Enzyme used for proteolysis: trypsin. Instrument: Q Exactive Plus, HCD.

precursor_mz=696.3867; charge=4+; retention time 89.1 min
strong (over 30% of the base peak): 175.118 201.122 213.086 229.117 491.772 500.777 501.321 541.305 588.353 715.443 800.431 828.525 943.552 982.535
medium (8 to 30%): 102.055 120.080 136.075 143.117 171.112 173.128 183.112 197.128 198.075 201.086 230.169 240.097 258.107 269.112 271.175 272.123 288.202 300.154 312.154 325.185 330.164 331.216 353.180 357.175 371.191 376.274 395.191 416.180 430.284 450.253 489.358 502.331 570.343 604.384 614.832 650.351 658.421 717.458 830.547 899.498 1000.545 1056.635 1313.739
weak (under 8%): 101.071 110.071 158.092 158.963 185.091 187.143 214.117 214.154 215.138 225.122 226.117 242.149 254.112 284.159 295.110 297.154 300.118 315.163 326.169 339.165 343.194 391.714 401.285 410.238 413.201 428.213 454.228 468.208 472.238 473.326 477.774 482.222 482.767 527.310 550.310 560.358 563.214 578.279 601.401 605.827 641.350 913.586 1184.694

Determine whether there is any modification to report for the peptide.
Yes; a TMT 6/10/11-plex tag on the N-terminus.

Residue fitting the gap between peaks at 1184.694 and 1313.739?
The gap is 129.045, which matches glutamate (E), residue mass 129.043.

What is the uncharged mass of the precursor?
First m/z − 1.00728, then × 4: 2781.518 Da.

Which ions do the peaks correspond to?
101.07 immonium Q, 102.06 immonium E, 143.12 int VA-CO, 158.09 y1-NH3, 171.11 int VA, 173.13 int VT-CO, 175.12 y1, 183.11 int VT-H2O, 185.09 int SP, 187.14 int TL-CO, 197.13 int TL-H2O, 201.09 int EA, 201.12 int VT, 213.09 int PD, 214.12 int GGV, 214.15 int QI-CO, 215.14 int TL, 229.12 int VE, 230.17 intact tag, 240.10 int EQ-H2O, 242.15 int QI, 254.11 int EAA-H2O, 258.11 int EQ, 271.18 y2-NH3, 272.12 int EAA, 288.20 y2, 300.12 int SPD, 300.15 int VEA, 312.15 int PDV, 315.16 int GGVT, 330.16 int TVE, 331.22 b1, 339.17 int VEQ-H2O, 353.18 int EQI-H2O, 357.18 int VEQ, 371.19 int EQI, 401.29 y3, 413.20 int PDVT, 428.21 int AVEQ, 430.28 b2, 473.33 a3, 501.32 b3, 502.33 y4, 560.36 a4, 570.34 b4-H2O, 588.35 b4, 601.40 y5, 658.42 y6, 715.44 y7, 800.43 b6, 828.53 y8, 899.50 b7, 943.55 y9, 982.54 b8-H2O, 1000.55 b8, 1056.64 y10, 1184.69 y11, 1313.74 y12

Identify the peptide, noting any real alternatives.
[+229.1629]-TVASPDVTVEAAVEQIDIGGVTLLR
Confidence: 0.99
Runners-up: none